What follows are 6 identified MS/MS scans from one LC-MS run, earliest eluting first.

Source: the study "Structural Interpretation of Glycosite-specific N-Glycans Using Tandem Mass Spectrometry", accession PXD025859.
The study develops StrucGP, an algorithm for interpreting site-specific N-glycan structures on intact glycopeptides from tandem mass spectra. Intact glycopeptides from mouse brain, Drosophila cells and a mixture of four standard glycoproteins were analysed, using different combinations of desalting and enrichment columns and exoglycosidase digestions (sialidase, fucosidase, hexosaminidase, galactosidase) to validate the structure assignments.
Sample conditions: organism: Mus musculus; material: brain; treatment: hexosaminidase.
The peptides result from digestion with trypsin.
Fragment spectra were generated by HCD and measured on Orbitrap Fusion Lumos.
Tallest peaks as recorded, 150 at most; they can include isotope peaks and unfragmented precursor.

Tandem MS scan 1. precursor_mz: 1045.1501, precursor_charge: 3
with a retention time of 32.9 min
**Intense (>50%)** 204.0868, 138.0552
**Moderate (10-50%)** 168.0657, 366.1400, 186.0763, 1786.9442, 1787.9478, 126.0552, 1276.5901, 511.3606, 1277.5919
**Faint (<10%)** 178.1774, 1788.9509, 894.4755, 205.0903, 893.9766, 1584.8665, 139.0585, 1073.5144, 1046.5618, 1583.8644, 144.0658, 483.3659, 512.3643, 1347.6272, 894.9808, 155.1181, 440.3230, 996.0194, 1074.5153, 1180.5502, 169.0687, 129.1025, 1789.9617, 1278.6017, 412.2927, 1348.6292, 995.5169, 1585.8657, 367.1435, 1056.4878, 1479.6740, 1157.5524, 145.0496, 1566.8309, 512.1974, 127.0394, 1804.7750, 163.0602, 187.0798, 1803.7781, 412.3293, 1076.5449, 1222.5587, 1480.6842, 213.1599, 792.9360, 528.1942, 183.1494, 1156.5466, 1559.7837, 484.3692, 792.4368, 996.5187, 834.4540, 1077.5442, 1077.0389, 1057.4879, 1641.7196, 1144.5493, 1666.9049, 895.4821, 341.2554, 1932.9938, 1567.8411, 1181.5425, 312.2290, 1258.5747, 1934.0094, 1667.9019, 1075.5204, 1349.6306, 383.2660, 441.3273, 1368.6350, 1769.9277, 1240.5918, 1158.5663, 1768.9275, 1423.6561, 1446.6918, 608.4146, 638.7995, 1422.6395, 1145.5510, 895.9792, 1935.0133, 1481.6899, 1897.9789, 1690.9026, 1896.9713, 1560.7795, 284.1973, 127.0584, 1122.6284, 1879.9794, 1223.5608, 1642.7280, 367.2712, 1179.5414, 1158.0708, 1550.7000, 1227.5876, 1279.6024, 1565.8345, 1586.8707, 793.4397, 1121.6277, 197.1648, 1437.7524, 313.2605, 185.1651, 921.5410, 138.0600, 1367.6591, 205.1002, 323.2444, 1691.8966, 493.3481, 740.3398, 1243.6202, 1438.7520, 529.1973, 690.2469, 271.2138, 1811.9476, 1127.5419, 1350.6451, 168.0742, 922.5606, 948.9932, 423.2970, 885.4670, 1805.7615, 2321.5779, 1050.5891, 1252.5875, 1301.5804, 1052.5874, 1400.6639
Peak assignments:
mz,ion
1073.5144,y10
1144.5493,y11 +A
341.2554,b3 +KVL
440.3230,b4 +V
511.3606,b5 +A
608.4146,b6 +P
1121.6277,b11
129.1025,y1-18
1056.4878,y10-17
412.3293,a4
483.3659,a5
138.0552,HexNAc fragment
144.0658,HexNAc fragment
168.0657,HexNAc-2H2O
186.0763,HexNAc-H2O
204.0868,HexNAc
366.1400,HexHexNAc
512.1974,HexHexNAcFuc
528.1942,Hex2HexNAc
792.4368,Y0^2
893.9766,Y1^2
995.5169,Y2^2
1076.5449,Y3^2
1583.8644,Y0
1786.9442,Y1
1932.9938,Y1+Fuc
185.1651,internal VL-28
213.1599,internal VL
284.1973,internal LVA
312.2290,internal VLV
383.2660,internal VLVA
139.0585,HexNAc fragment isotope
169.0687,HexNAc-2H2O isotope
187.0798,HexNAc-H2O isotope
205.0903,HexNAc isotope
367.1435,HexHexNAc isotope
441.3273,b4 isotope
484.3692,a5 isotope
512.3643,b5 isotope
529.1973,Hex2HexNAc isotope
792.9360,Y0^2 isotope
793.4397,Y0^2 2nd isotope
894.4755,Y1^2 isotope
894.9808,Y1^2 2nd isotope
895.4821,Y1^2 3rd isotope
996.0194,Y2^2 isotope
996.5187,Y2^2 2nd isotope
1057.4879,y10-17 isotope
1074.5153,y10 isotope
1075.5204,y10 2nd isotope
1077.0389,Y3^2 isotope
1077.5442,Y3^2 2nd isotope
1122.6284,b11 isotope
1145.5510,y11 isotope
1584.8665,Y0 isotope
1585.8657,Y0 2nd isotope
1586.8707,Y0 3rd isotope
1787.9478,Y1 isotope
1788.9509,Y1 2nd isotope
1789.9617,Y1 3rd isotope
1934.0094,Y1+Fuc isotope
1935.0133,Y1+Fuc 2nd isotope
Potential peptides: {"KVLVAPPSEEANTTK, glycosylated (about 1550 Da of glycan, composition uncertain)": 0.90}

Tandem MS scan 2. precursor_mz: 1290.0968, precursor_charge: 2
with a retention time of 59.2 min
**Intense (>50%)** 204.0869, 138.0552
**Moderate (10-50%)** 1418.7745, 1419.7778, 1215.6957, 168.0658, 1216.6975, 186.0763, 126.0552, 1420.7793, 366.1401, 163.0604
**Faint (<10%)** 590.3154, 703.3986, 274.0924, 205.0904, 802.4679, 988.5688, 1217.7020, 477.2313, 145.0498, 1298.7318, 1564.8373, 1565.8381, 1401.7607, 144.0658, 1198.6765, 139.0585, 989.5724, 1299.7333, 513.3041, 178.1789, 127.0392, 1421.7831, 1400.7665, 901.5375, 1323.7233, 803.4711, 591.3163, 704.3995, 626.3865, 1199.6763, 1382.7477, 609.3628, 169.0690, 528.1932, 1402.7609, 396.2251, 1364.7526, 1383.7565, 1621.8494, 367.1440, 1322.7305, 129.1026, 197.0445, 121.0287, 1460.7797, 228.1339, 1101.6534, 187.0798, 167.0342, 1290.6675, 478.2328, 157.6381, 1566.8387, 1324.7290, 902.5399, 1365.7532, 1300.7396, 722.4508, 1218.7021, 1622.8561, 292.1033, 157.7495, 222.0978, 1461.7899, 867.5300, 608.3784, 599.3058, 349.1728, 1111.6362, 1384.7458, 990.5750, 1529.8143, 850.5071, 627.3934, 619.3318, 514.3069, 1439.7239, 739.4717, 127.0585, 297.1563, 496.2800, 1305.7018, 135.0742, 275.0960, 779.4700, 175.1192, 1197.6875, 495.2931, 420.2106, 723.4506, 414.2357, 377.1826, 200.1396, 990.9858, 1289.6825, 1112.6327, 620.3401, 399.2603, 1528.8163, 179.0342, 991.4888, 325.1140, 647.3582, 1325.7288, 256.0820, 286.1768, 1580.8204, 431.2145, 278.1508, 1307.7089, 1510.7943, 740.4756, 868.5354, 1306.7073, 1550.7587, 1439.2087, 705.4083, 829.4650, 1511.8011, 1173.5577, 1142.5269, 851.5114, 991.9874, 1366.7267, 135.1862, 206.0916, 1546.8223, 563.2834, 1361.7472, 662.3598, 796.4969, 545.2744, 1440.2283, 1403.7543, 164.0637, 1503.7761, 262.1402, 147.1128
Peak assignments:
mz,ion
349.1728,y3 +SDK
420.2106,y4 +A
477.2313,y5 +G
590.3154,y6 +L
703.3986,y7 +I
802.4679,y8 +V
901.5375,y9 +V
988.5688,y10 +S
1101.6534,y11 +L
228.1339,b2 +NL
414.2357,b4 +SV
513.3041,b5 +V
626.3865,b6 +I
739.4717,b7 +L
867.5300,b9 +GA
129.1026,y1-18
297.1563,b3-18
396.2251,b4-18
495.2931,b5-18
496.2800,b5-17
608.3784,b6-18
609.3628,b6-17
722.4508,b7-17
779.4700,b8-17
850.5071,b9-17
200.1396,a2
138.0552,HexNAc fragment
144.0658,HexNAc fragment
168.0658,HexNAc-2H2O
186.0763,HexNAc-H2O
204.0869,HexNAc
366.1401,HexHexNAc
528.1932,Hex2HexNAc
1215.6957,Y0
1418.7745,Y1
1564.8373,Y1+Fuc
1621.8494,Y2
286.1768,internal SVV
399.2603,internal LSVV
139.0585,HexNAc fragment isotope
169.0690,HexNAc-2H2O isotope
187.0798,HexNAc-H2O isotope
205.0904,HexNAc isotope
206.0916,HexNAc 2nd isotope
367.1440,HexHexNAc isotope
478.2328,y5 isotope
514.3069,b5 isotope
591.3163,y6 isotope
627.3934,b6 isotope
704.3995,y7 isotope
705.4083,y7 2nd isotope
723.4506,b7-17 isotope
740.4756,b7 isotope
803.4711,y8 isotope
851.5114,b9-17 isotope
868.5354,b9 isotope
902.5399,y9 isotope
989.5724,y10 isotope
990.5750,y10 2nd isotope
1216.6975,Y0 isotope
1217.7020,Y0 2nd isotope
1218.7021,Y0 3rd isotope
1419.7778,Y1 isotope
1420.7793,Y1 2nd isotope
1421.7831,Y1 3rd isotope
1565.8381,Y1+Fuc isotope
1566.8387,Y1+Fuc 2nd isotope
1622.8561,Y2 isotope
Potential peptides: {"NLSVVILGASDK, glycosylated (about 1362 Da of glycan, composition uncertain), taking the precursor as the M+1 isotope peak": 0.90}

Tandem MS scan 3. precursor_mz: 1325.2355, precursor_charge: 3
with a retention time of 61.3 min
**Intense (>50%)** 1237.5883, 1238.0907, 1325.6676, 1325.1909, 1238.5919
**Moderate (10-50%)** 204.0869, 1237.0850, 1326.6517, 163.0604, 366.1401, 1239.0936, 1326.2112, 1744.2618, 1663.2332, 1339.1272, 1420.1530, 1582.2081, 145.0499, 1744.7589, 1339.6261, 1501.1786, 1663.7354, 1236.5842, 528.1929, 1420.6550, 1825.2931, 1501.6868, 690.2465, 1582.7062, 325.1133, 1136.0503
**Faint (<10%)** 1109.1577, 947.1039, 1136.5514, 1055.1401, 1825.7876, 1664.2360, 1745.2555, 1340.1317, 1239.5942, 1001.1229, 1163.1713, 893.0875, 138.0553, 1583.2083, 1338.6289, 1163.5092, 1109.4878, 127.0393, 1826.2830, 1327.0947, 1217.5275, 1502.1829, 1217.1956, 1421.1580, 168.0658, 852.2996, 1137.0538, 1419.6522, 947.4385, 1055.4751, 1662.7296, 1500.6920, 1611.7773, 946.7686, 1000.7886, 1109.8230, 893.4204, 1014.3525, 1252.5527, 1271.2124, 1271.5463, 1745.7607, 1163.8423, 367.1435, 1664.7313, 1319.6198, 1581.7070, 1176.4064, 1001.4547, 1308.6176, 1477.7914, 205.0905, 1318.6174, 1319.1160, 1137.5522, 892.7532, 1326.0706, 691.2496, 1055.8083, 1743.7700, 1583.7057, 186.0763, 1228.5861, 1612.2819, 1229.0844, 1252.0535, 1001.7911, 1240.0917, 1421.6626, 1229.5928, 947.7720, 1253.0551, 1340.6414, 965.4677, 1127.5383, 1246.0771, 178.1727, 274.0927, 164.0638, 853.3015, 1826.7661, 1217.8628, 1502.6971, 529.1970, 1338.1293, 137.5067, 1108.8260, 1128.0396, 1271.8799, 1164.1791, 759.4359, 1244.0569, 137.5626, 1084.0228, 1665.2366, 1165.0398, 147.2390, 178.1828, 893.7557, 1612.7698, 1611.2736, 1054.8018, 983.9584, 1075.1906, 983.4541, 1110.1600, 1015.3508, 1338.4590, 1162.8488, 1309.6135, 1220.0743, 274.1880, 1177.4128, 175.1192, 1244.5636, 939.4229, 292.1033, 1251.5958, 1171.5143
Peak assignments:
mz,ion
175.1192,y1 +R
274.1880,y2 +V
759.4359,y7
939.4229,b8
138.0553,HexNAc fragment
168.0658,HexNAc-2H2O
186.0763,HexNAc-H2O
204.0869,HexNAc
366.1401,HexHexNAc
528.1929,Hex2HexNAc
893.0875,Y2^3
1055.1401,Y5^3
1136.0503,Y0^2
1237.5883,Y1^2
1339.1272,Y2^2
1420.1530,Y3^2
1501.1786,Y4^2
1582.2081,Y5^2
205.0905,HexNAc isotope
367.1435,HexHexNAc isotope
529.1970,Hex2HexNAc isotope
893.4204,Y2^3 isotope
893.7557,Y2^3 2nd isotope
1055.4751,Y5^3 isotope
1055.8083,Y5^3 2nd isotope
1136.5514,Y0^2 isotope
1137.0538,Y0^2 2nd isotope
1137.5522,Y0^2 3rd isotope
1238.0907,Y1^2 isotope
1238.5919,Y1^2 2nd isotope
1239.0936,Y1^2 3rd isotope
1339.6261,Y2^2 isotope
1340.1317,Y2^2 2nd isotope
1340.6414,Y2^2 3rd isotope
1420.6550,Y3^2 isotope
1421.1580,Y3^2 2nd isotope
1421.6626,Y3^2 3rd isotope
1501.6868,Y4^2 isotope
1502.1829,Y4^2 2nd isotope
1502.6971,Y4^2 3rd isotope
1582.7062,Y5^2 isotope
1583.2083,Y5^2 2nd isotope
1583.7057,Y5^2 3rd isotope
Potential peptides: {"YTC(+57.02)TAQTIVDNSSASADLVVR, glycosylated (about 1703 Da of glycan, composition uncertain)": 0.90}

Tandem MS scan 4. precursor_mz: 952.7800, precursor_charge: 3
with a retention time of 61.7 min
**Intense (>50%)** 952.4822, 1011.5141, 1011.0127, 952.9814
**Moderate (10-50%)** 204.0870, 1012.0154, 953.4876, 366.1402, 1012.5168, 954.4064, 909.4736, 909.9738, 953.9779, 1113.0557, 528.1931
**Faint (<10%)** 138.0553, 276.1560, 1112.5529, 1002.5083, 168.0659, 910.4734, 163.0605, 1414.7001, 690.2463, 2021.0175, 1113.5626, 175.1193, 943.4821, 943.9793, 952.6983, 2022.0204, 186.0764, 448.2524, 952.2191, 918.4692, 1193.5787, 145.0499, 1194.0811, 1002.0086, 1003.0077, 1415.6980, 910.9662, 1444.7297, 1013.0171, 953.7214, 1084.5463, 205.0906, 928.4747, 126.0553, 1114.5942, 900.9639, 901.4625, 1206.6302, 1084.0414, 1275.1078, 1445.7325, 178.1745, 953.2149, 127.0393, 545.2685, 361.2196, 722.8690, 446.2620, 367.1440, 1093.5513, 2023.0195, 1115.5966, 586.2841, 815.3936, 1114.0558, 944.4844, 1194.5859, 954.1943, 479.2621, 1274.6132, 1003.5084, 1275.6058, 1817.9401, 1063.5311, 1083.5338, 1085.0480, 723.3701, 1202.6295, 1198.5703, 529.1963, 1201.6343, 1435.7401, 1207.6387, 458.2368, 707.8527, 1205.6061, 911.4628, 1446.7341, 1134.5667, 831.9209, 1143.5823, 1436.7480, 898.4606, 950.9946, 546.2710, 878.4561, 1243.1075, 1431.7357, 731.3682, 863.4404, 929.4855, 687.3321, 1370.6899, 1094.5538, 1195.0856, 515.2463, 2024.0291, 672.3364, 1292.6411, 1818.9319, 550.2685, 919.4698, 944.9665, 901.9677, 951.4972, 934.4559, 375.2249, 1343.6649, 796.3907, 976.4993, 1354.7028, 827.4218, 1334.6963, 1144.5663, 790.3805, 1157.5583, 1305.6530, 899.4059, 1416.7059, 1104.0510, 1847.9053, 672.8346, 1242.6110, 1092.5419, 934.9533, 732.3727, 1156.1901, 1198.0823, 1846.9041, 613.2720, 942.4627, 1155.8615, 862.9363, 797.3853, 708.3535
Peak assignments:
mz,ion
175.1193,y1 +R
361.2196,y3 +SV
448.2524,y4 +S
515.2463,b5
586.2841,b6 +A
687.3321,b7 +T
815.3936,b8 +Q
928.4747,b9 +L
1370.6899,b13
1114.5942,y10-17
138.0553,HexNAc fragment
168.0659,HexNAc-2H2O
186.0764,HexNAc-H2O
204.0870,HexNAc
366.1402,HexHexNAc
528.1931,Hex2HexNAc
909.4736,Y0^2
1011.0127,Y1^2
1084.0414,Y1+Fuc^2
1112.5529,Y2^2
1193.5787,Y3^2
1274.6132,Y4^2
1817.9401,Y0
2021.0175,Y1
205.0906,HexNAc isotope
367.1440,HexHexNAc isotope
529.1963,Hex2HexNAc isotope
909.9738,Y0^2 isotope
910.4734,Y0^2 2nd isotope
929.4855,b9 isotope
1011.5141,Y1^2 isotope
1012.0154,Y1^2 2nd isotope
1012.5168,Y1^2 3rd isotope
1084.5463,Y1+Fuc^2 isotope
1085.0480,Y1+Fuc^2 2nd isotope
1113.0557,Y2^2 isotope
1113.5626,Y2^2 2nd isotope
1114.0558,Y2^2 3rd isotope
1115.5966,y10-17 isotope
1194.0811,Y3^2 isotope
1194.5859,Y3^2 2nd isotope
1195.0856,Y3^2 3rd isotope
1275.1078,Y4^2 isotope
1275.6058,Y4^2 2nd isotope
1818.9319,Y0 isotope
2022.0204,Y1 isotope
2023.0195,Y1 2nd isotope
2024.0291,Y1 3rd isotope
Potential peptides: {"SLQDAATQLNTN(+1038.38)LSSVR": 0.90}
Mass error: +5.3 ppm
Matched intensity: 49%

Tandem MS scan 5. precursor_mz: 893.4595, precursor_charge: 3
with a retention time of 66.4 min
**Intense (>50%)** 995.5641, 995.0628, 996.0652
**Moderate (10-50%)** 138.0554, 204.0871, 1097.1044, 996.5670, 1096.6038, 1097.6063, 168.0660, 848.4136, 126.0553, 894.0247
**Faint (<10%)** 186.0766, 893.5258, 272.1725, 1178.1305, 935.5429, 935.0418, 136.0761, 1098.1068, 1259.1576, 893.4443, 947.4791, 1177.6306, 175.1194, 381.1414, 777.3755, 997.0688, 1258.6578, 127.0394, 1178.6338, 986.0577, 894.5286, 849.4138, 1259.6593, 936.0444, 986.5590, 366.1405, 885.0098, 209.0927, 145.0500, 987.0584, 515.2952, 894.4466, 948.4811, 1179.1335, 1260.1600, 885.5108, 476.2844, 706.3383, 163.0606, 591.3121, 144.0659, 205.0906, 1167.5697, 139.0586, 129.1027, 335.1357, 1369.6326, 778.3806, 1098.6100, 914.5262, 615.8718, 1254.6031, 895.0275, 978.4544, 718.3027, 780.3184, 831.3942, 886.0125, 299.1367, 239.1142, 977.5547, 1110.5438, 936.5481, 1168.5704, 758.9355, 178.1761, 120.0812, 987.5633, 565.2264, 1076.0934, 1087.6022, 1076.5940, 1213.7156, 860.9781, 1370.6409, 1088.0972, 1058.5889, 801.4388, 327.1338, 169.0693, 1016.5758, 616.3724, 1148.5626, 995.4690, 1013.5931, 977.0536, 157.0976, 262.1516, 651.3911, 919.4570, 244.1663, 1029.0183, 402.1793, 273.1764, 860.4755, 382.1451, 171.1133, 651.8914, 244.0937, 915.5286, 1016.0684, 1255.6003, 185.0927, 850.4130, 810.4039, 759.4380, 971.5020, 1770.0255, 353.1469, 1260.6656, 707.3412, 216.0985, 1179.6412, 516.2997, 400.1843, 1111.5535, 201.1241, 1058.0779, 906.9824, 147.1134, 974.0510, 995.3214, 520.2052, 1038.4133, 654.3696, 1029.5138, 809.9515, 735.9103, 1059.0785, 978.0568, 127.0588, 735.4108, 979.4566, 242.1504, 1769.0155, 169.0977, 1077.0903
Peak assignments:
mz,ion
175.1194,y1 +R
515.2952,y5
615.8718,y11^2
651.3911,y12^2 +A
758.9355,y14^2 +TN
171.1133,b2 +LG
801.4388,y7-17
914.5262,y8-17
1013.5931,y9-17
1213.7156,y11-17
138.0554,HexNAc fragment
144.0659,HexNAc fragment
168.0660,HexNAc-2H2O
186.0766,HexNAc-H2O
204.0871,HexNAc
366.1405,HexHexNAc
995.0628,Y1^2
1096.6038,Y2^2
1177.6306,Y3^2
1258.6578,Y4^2
129.1027,internal GV-28
157.0976,internal GV
201.1241,internal VT
216.0985,internal TN
120.0812,immonium F
139.0586,HexNAc fragment isotope
169.0693,HexNAc-2H2O isotope
205.0906,HexNAc isotope
516.2997,y5 isotope
616.3724,y11^2 isotope
651.8914,y12^2 isotope
759.4380,y14^2 isotope
915.5286,y8-17 isotope
995.5641,Y1^2 isotope
996.0652,Y1^2 2nd isotope
996.5670,Y1^2 3rd isotope
1097.1044,Y2^2 isotope
1097.6063,Y2^2 2nd isotope
1098.1068,Y2^2 3rd isotope
1178.1305,Y3^2 isotope
1178.6338,Y3^2 2nd isotope
1179.1335,Y3^2 3rd isotope
1259.1576,Y4^2 isotope
1259.6593,Y4^2 2nd isotope
1260.1600,Y4^2 3rd isotope
Potential peptides: {"LGVTN(+892.32)ASLVLFRPGSVR": 0.90}
Mass error: +5.0 ppm
Matched intensity: 66%

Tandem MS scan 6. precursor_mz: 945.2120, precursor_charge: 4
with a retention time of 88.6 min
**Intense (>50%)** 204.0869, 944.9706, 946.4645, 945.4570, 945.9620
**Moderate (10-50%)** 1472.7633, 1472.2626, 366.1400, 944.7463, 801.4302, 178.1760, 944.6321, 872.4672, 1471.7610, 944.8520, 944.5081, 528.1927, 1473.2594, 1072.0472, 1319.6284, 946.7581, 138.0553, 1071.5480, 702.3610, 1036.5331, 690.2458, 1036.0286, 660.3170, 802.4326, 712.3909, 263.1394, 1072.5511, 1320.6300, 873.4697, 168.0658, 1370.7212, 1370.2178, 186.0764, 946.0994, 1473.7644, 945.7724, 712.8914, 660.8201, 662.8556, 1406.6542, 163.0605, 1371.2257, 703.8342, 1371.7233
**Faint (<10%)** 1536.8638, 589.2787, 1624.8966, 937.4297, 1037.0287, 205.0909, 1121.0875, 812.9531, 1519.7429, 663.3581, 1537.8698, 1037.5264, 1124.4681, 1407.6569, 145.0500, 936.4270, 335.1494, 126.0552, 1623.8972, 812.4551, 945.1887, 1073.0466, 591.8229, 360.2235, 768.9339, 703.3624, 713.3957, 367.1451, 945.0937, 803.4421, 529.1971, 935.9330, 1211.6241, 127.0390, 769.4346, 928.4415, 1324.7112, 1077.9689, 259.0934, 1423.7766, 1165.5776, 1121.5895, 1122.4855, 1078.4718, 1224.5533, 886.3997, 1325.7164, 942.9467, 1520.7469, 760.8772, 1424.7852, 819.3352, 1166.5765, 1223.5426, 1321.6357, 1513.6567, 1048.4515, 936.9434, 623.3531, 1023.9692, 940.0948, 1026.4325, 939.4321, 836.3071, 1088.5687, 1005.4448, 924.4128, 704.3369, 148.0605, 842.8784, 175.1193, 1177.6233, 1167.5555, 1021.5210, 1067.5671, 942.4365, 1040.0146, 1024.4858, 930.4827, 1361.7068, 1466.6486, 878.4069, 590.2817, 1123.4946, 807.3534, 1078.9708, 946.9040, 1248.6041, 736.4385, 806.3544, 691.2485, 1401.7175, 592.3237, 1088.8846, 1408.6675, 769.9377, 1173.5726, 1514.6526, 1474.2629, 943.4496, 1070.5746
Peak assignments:
mz,ion
175.1193,y1 +R
335.1494,y2 +C(+57.02)
589.2787,b5
702.3610,b6 +I
801.4302,b7 +V
872.4672,b8 +A
1211.6241,b11 +PQN
1324.7112,b12 +L
1423.7766,b13 +V
1536.8638,b14 +L
1623.8972,b15 +S
1067.5671,y20-17^2
138.0553,HexNAc fragment
168.0658,HexNAc-2H2O
186.0764,HexNAc-H2O
204.0869,HexNAc
366.1400,HexHexNAc
528.1927,Hex2HexNAc
1370.2178,Y0^2
1471.7610,Y1^2
205.0909,HexNAc isotope
367.1451,HexHexNAc isotope
529.1971,Hex2HexNAc isotope
590.2817,b5 isotope
703.3624,b6 isotope
802.4326,b7 isotope
803.4421,b7 2nd isotope
873.4697,b8 isotope
1325.7164,b12 isotope
1370.7212,Y0^2 isotope
1371.2257,Y0^2 2nd isotope
1371.7233,Y0^2 3rd isotope
1424.7852,b13 isotope
1472.2626,Y1^2 isotope
1472.7633,Y1^2 2nd isotope
1473.2594,Y1^2 3rd isotope
1537.8698,b14 isotope
1624.8966,b15 isotope
Potential peptides: {"AAPYWIVAPQNLVLSPGENGTLIC(+57.02)R carrying about 1038 Da of N-glycan of unsettled composition": 0.90}